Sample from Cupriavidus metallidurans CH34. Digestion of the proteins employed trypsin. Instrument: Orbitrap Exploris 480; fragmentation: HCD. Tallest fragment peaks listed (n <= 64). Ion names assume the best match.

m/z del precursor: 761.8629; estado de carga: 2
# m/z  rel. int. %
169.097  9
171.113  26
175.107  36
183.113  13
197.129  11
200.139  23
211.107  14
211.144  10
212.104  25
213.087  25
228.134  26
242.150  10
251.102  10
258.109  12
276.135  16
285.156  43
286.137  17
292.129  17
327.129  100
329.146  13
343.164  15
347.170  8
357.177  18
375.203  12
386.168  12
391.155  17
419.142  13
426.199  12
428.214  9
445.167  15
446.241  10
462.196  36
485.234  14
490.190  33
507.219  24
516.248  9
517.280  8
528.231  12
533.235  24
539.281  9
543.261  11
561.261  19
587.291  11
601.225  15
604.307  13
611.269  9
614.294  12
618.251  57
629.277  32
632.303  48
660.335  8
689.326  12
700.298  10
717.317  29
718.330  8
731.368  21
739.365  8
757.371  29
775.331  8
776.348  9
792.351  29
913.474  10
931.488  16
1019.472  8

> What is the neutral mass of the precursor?
The neutral mass is 1521.711 Da, from (m/z − 1.00728) × 2.

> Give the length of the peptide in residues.
Its length is 15 residues.

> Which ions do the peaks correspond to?
y2 (175.107), y7 (792.351), b3 (242.150), b4 (357.177), b5 (428.214), b6 (485.234), b7 (632.303), b8 (731.368), y3-H2O (285.156), y3-NH3 (286.137), y7-NH3 (775.331), b7-H2O (614.294), a7 (604.307)

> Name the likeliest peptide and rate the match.
AAVDAGFVPNDYQVG (0.99)